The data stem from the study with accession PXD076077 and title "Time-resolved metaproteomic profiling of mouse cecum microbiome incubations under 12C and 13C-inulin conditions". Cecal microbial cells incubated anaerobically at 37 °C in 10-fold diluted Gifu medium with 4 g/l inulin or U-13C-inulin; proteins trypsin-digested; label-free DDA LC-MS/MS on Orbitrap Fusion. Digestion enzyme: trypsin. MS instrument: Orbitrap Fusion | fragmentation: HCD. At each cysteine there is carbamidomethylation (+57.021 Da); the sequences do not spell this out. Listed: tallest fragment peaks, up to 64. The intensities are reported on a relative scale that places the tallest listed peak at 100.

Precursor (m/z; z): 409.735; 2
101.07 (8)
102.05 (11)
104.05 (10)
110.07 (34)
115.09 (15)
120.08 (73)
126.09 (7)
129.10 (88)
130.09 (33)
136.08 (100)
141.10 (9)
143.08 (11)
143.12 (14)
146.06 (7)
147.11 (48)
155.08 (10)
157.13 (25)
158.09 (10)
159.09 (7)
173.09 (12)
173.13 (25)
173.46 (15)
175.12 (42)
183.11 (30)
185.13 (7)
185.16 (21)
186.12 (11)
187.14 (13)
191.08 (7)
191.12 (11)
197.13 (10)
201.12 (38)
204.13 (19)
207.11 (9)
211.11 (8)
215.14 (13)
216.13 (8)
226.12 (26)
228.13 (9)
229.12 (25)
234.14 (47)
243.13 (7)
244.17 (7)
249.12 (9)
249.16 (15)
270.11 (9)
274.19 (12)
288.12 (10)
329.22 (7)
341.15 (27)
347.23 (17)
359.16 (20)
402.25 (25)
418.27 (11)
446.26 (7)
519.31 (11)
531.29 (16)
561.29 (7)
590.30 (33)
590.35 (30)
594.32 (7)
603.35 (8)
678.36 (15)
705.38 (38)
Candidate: IDATAISK - 99%
Modifications: none
Elemental formula: C35H63N9O13
Monoisotopic mass: 817.4545 Da
Share of listed intensity explained: 35%
Cleavages seen: 7 of 7
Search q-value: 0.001
Precursor neutral mass: 817.455 Da
Interpreted peaks: 129.10 y1-H2O+, 130.09 y1-NH3+, 147.11 y1+, 201.12 a2+, 211.11 b2-H2O+, 216.13 y2-H2O+, 229.12 b2+, 234.14 y2+, 270.11 int. DAT-H2O, 288.12 int. DAT, 329.22 y3-H2O+, 347.23 y3+, 359.16 int. DATA, 418.27 y4+, 519.31 y5+, 590.35 y6+, 705.38 y7+